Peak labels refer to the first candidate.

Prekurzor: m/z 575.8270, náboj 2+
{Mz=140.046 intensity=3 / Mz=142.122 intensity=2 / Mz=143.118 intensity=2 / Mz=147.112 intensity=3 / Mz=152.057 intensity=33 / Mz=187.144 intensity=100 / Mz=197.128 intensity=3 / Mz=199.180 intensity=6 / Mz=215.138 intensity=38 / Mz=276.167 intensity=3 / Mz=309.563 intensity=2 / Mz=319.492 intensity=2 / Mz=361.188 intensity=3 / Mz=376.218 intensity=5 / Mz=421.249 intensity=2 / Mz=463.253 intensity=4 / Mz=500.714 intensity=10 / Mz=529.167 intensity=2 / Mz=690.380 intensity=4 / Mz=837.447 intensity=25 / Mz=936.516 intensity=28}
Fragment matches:
147.112,y1
376.218,y3
463.253,y4
690.380,y6
837.447,y7
936.516,y8
215.138,b2
197.128,b2-H2O
187.144,a2
361.188,int VFN
Assignment: TIVFNISTQK (0.99)
Modified residues: none
Formula: C52H87N13O16
Precursor error: +0.1 ppm
Share of listed intensity explained: 76%
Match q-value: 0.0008
Residues whose order the peaks leave open: T1-I2, N5-I6, T8-Q9

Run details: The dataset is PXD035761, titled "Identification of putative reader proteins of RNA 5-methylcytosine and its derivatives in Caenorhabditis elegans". Taxon: Caenorhabditis elegans. Sample conditions: material: whole worm lysate, RNA bait pulldown; time: gravid adult; medium: NGM plates with E. coli HB101. Proteins were cut into peptides with trypsin. What were the spectra measured on? Q Exactive. Peaks come from MaxQuant's processed lists, in which most multiply charged fragments are given as 1+.